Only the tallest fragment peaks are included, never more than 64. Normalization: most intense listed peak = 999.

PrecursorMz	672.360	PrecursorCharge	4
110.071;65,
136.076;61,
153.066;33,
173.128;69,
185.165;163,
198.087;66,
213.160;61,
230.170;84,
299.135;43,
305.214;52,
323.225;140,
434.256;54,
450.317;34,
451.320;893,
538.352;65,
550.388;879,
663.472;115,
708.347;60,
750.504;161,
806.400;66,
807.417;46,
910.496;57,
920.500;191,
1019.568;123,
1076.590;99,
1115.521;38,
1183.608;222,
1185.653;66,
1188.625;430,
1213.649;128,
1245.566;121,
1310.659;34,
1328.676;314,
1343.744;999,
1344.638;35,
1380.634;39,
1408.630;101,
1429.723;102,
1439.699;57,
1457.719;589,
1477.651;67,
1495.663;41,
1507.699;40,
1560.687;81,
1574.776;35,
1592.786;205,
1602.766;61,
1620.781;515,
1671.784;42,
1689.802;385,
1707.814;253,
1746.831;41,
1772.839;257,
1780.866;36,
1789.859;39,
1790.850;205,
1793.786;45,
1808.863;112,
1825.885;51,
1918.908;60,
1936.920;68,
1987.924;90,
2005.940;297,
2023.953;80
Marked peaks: 451.32 y1 +K(+304.21), 550.39 y2 +V, 663.47 y3 +L, 750.50 y4 +S, 920.50 b6, 1019.57 b7 +V, 1076.59 b8 +G, 1213.65 b9 +H, 1328.68 b10 +D, 1457.72 b11 +E, 1620.78 b12 +Y, 1707.81 b13 +S, 1808.86 b14 +T, 1936.92 b15 +Q, 2023.95 b16 +S, 1310.66 b10-H2O, 1439.70 b11-H2O, 1602.77 b12-H2O, 1689.80 b13-H2O, 1790.85 b14-H2O, 1918.91 b15-H2O, 2005.94 b16-H2O, 1185.65 a9, 1429.72 a11, 1592.79 a12, 1780.87 a14, 185.17 LV-CO internal, 213.16 LV internal, 110.07 Imm-H, 136.08 Imm-Y, 305.21 cleaved tag
Peptide call: (+304.21)-IVSSNDVGHDEYSTQSLVK(+304.21)
Match confidence: very high, 99%
Mods: a TMTpro tag on the N-terminus and a TMTpro tag on K19; Chemical formula: C104[13C]14H190N26[15N]4O40; Calculated monoisotopic mass: 2685.4107 Da; Share of listed intensity explained: 64%; Backbone bonds with an ion: 13 of 18; Residues the ladder does not order: I1-D6

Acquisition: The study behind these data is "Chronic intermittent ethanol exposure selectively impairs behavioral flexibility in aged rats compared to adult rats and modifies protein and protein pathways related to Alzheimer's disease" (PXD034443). The sample material stems from Rattus norvegicus. The sample: material: hippocampus; time: young adult (8 weeks old at start); tmt mix: ethanol gavage and water gavage rats; fraction: 24. The digesting enzyme was trypsin. Data acquired on Q Exactive HF.